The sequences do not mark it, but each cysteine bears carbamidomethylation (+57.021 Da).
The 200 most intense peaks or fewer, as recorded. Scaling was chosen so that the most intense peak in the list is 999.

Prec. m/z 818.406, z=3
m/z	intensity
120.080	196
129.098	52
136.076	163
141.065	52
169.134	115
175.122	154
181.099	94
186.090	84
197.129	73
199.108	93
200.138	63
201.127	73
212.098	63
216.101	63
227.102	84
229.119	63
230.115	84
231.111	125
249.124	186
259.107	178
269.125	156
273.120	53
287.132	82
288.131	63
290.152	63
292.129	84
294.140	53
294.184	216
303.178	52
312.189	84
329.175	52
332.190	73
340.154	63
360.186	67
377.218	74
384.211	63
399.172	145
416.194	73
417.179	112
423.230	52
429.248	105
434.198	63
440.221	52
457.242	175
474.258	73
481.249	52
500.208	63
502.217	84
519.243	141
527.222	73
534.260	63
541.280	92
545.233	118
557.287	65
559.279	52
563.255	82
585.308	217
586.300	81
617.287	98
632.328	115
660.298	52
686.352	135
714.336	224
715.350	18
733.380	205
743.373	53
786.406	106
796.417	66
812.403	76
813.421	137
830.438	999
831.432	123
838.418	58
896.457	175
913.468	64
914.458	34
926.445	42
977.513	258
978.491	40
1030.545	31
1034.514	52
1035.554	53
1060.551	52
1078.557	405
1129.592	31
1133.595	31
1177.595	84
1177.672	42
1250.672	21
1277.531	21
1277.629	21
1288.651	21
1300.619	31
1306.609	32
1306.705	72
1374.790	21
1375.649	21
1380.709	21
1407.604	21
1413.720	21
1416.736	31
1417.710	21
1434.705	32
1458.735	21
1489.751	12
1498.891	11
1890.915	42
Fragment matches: y1 at 175.122, y4 at 519.243, y5 at 632.328, y6 at 733.380, y7 at 830.438, y8 at 977.513, y9 at 1078.557, y12 at 1434.705, y18^2+ at 1060.551, b5 at 563.255, b6 at 660.298, b12 at 1375.649, y2-17 at 273.120, y4-17 at 502.217, y7-17 at 813.421, y11-18 at 1288.651, y12-18 at 1416.736, y12-17 at 1417.710, b2-18 at 259.107, b4-18 at 417.179, b5-18 at 545.233, b8-18 at 838.418, a2 at 249.124, p-18^3+ at 812.403, int PV-28 at 169.134, int PT-18 at 181.099, int PV at 197.129, int PT at 199.108, int EV at 229.119, int TQ at 230.115, int YQ at 292.129, int PPV at 294.184, int PPVY at 457.242, int PPVYQ at 585.308, immonium F at 120.080, immonium Y at 136.076
Putative peptide: EFGTQPPVYQEVTFPTLTQDR
Confidence in the match: confident
Close rivals: none found
Modified residues: none
Chemical formula: C111H165N27O36
Matched intensity: 53%
Bond coverage: 11 of 20
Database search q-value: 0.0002
Taxon: Oryctolagus cuniculus
Precursor neutral mass: 2452.196 Da

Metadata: Origin (species): Oryctolagus cuniculus cuniculus. Enzyme: trypsin. The instrument was TripleTOF 5600.